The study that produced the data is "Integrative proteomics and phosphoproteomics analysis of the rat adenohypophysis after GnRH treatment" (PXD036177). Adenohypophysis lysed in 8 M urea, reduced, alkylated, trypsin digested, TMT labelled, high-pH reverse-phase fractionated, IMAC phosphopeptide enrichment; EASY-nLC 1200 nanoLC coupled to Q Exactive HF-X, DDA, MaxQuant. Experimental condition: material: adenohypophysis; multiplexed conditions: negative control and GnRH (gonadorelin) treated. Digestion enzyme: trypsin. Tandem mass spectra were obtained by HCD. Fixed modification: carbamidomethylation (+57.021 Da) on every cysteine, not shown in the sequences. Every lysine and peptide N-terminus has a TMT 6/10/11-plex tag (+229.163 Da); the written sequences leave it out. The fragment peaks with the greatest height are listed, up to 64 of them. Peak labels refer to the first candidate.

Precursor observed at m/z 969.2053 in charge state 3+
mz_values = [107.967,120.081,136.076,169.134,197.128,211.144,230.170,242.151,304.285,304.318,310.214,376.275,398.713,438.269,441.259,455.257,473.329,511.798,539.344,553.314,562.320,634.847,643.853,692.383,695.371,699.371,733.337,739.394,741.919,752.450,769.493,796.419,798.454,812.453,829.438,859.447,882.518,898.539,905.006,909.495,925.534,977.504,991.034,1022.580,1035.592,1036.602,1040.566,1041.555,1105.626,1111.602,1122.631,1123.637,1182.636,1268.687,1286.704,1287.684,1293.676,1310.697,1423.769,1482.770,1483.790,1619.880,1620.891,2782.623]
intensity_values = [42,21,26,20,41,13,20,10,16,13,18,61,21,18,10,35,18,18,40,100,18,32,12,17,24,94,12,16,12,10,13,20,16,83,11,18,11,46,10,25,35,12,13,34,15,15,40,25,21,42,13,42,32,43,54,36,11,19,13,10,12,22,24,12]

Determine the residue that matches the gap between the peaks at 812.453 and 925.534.
The match is leucine or isoleucine (L/I): gap 113.081, residue mass 113.084.

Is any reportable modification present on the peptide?
No, nothing to report.

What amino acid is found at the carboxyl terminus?
Lysine, symbol K.

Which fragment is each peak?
{"b9-H2O++": 553.314, "y3+": 699.371, "y4+": 812.453, "y1+": 376.275, "b10+": 1286.704, "b10-H2O+": 1268.687, "b9+": 1123.637, "y7+": 1111.602, "internal PV": 197.128, "y2+": 539.344, "y6+": 1040.566, "y5+": 925.534, "b7++": 455.257, "b8+": 1022.580, "y8+": 1182.636, "b10-H2O++": 634.847, "imm(Y)": 136.076, "b7+": 909.495, "y12+ M+1": 1620.891, "y12+": 1619.880, "b6++": 398.713, "b9-H2O+": 1105.626, "internal PV-CO": 169.134, "tag ion": 230.170, "b6+": 796.419, "y9+": 1310.697, "b9++": 562.320, "internal PVL": 310.214, "internal PVLQ": 438.269, "b8++": 511.798, "b11++": 692.383, "b5+": 739.394, "b13++": 798.454, "b17++": 991.034, "y10+": 1423.769, "b10++": 643.853, "b12++": 741.919, "y9-NH3+": 1293.676, "internal LQ": 242.151}

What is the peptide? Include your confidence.
HDGTVGLLTYPVLQAADILCYK [99%]

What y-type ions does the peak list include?
y1, y2, y3, y4, y5, y6, y7, y8, y9, y10 and y12.

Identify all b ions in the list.
b5, b6, b7, b8, b9, b10, b11, b12, b13 and b17.

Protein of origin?
tryptophan--tRNA ligase (Wars2, F1M8H2), residues 160 to 181 (not unique: other genes encoding it, 1).

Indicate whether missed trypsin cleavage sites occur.
Missed sites: 0.